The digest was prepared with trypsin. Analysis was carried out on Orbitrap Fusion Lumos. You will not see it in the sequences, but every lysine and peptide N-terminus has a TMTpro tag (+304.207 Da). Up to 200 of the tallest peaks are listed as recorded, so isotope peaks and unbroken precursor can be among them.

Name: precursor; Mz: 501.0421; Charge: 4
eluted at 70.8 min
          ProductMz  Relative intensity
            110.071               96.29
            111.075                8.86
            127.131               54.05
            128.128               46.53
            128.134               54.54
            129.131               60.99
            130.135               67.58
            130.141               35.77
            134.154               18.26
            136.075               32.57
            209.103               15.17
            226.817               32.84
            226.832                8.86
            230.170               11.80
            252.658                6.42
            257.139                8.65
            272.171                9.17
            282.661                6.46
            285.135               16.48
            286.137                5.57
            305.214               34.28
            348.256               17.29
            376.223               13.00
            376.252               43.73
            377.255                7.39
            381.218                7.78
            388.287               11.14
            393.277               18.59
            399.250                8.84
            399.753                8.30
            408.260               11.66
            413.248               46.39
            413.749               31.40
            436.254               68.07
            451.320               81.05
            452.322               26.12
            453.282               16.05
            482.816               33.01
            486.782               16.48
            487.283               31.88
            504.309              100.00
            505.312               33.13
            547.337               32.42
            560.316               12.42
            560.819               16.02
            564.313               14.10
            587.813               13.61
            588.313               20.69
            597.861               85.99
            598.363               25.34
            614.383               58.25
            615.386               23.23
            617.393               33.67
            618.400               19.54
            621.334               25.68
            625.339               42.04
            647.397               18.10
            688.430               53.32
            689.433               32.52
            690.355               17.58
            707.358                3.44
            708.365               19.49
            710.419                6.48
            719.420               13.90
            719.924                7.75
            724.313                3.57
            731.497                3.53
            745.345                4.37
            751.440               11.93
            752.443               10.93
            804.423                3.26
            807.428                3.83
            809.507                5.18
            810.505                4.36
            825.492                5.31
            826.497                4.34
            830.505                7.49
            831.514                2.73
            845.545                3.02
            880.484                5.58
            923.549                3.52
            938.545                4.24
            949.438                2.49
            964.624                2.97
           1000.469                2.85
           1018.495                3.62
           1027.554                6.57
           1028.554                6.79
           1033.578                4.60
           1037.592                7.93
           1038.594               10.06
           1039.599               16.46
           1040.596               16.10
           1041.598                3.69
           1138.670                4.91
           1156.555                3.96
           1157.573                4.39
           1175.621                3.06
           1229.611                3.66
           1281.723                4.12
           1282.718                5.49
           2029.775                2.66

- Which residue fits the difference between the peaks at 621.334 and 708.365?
  Subtraction gives 87.031, which matches the residue mass of serine (S) (87.032).

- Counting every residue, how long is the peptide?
  It has 12 residues.

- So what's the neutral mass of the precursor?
  Applying (m/z − 1.00728) × 4 yields 2000.139 Da.

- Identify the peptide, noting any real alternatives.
  MQGSVTEFLKPR - 99%

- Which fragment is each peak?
  127.131 tag reporter, 128.128 tag reporter, 128.134 tag reporter, 129.131 tag reporter, 130.135 tag reporter, 130.141 tag reporter, 134.154 tag reporter, 272.171 y2, 305.214 tag ion, 408.260 a1, 436.254 b1, 482.816 y5(2+), 547.337 y6(2+), 564.313 b2, 597.861 y7(2+), 598.363 y7(2+) M+1, 621.334 b3, 647.397 y8(2+), 690.355 b4-18, 708.365 b4, 710.419 y10-18(2+), 719.420 y10(2+), 719.924 y10(2+) M+1, 807.428 b5, 964.624 y5
Further peaks fit a co-eluting peptide: AQIAHFFEHYK (4+), giving 451.320 y1, 504.309 b2, 614.383 y2, 617.393 b3, 688.430 b4, 751.440 y3, 825.492 b5, 880.484 y4, 1027.554 y5